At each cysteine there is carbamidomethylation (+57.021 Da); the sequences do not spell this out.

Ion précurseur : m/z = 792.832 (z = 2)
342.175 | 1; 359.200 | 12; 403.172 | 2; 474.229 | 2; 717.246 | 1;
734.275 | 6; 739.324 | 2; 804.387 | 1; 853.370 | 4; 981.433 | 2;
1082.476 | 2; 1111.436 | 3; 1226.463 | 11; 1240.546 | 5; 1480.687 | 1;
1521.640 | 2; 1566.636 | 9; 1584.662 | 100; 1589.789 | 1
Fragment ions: 342.175 y3-NH3, 359.200 y3, 403.172 b3, 474.229 y4, 717.246 b6-NH3, 734.275 b6, 1111.436 b9, 1226.463 b10, 1584.662 p
Potential peptides:
* RMDSEDVYDDPSR [fairly confident]
Explained intensity: 83% | Bonds covered: 4 of 12 | Protein's organism: Mus musculus | Observed mass: 1583.649 Da

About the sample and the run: Source organism: Mus musculus. Recorded for this sample: material: sperm from caudal epididymis; time: 8 weeks old; multiplexed genotypes: Tmem232 knockout and wild type. The peptides come from proteins digested with trypsin. Spectrometer: timsTOF Pro. Where isotope peaks gave a fragment's charge, it was converted to its singly charged m/z.